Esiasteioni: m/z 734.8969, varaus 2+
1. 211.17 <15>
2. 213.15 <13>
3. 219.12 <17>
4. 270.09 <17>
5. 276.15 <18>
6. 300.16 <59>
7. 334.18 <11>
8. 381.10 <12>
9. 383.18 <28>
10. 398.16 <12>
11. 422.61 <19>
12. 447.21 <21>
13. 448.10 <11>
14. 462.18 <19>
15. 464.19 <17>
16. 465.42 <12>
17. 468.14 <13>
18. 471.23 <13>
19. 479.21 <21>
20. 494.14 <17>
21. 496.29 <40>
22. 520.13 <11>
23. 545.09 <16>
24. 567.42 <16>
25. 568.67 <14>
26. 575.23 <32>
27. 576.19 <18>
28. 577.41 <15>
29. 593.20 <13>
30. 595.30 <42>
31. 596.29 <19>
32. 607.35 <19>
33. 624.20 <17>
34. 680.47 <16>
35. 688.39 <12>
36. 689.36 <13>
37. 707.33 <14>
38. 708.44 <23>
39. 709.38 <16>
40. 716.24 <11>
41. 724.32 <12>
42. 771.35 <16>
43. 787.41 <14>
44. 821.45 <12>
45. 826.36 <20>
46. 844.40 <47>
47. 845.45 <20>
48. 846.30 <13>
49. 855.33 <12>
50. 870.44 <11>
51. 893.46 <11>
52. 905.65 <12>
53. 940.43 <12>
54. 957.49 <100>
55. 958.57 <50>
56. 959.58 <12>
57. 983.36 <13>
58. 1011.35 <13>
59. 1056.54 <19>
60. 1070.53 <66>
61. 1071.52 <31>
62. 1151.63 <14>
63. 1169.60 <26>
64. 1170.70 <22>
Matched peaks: b3 +IWM(ox) = 447.21, b4 +Q = 575.23, b7 +PGD = 844.40, b8 +L = 957.49, b9 +I = 1070.53, b7-H2O = 826.36, b8-NH3 = 940.43, y3 or b2 = 300.16, b10-H2O or y11-H2O = 1151.63, y11 or b10 = 1169.60, b7 isotope = 845.45, b8 isotope = 958.57, b9 isotope = 1071.52
Ranked matches:
1. IWM(ox)QPGDLIVLPA (0.75)
2. IW(ox)MQPGDLIVLPA (0.20)
The fragments leave the site open.

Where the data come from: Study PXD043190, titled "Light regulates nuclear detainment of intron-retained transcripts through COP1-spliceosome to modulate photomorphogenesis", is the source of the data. Species: Arabidopsis thaliana. Sample conditions: genotype: DCS6 overexpression (YFP tag); treatment: immunoprecipitation bait DCS6 (YFP tag). Proteins were cut into peptides with trypsin. The measurements used Orbitrap Fusion as the mass spectrometer and HCD for fragmentation. Fragment m/z values are accurate only to about 0.5.